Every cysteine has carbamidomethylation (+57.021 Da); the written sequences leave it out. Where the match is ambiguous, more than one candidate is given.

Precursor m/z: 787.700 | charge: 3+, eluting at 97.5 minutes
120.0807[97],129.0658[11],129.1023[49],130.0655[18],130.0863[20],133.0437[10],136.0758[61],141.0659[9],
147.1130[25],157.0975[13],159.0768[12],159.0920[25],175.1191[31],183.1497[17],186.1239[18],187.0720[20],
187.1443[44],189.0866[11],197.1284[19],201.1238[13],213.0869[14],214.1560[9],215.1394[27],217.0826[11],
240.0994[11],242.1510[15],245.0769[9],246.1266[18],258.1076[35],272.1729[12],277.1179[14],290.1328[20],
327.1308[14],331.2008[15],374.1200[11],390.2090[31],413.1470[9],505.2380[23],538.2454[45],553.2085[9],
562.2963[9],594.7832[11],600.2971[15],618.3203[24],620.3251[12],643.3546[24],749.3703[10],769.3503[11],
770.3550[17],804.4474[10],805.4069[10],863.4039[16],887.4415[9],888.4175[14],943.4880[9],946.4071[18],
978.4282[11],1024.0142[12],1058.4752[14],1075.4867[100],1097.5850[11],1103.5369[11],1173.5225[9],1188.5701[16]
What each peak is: 175.1191 [y1], 390.2090 [y4], 505.2380 [y5], 618.3203 [y6], 749.3703 [y7], 863.4039 [y8], 978.4282 [y9], 1075.4867 [y10], 538.2454 [y10 2+], 1188.5701 [y11], 594.7832 [y11 2+], 187.0720 [b2], 258.1076 [b3], 946.4071 [b9], 1173.5225 [b11], 1058.4752 [y10-NH3], 240.0994 [b3-H2O], 159.0768 [a2], 327.1308 [internal PDN]
Assignment: GEALTEETDVQLPDNMIDGSAR [0.99]
PTMs: none
Theoretical neutral mass: 2360.0802 Da
Explained intensity: 35%
Bond coverage: 12 of 21
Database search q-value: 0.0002
Measured neutral mass: 2360.078 Da
Stretches of unproven order: G1-E2, L4-D9, V10-Q11, G19-A21

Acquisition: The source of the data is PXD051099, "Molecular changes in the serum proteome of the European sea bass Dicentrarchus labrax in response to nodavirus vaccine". Material from Dicentrarchus labrax was analysed. Experimental condition: material: blood serum. Proteins were digested with trypsin. Instrument: Orbitrap Exploris 480.